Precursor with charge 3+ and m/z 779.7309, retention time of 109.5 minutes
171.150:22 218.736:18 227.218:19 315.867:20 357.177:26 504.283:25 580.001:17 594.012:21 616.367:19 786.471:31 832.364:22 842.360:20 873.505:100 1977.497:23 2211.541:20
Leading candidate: VVGEESSSGLSDAFVSGILNEIK (prob. 0.60)
Fragment assignments:
616.367: y(5)
786.471: y(7)
873.505: y(8)
832.364: b(9)
171.150: a(2)
357.177: internal-LNE

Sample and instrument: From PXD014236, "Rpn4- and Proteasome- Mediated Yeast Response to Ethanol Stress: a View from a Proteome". The sample was sourced from Saccharomyces cerevisiae. Recorded for this sample: medium: YPD. Enzyme used for proteolysis: trypsin. Recorded on Q Exactive HF.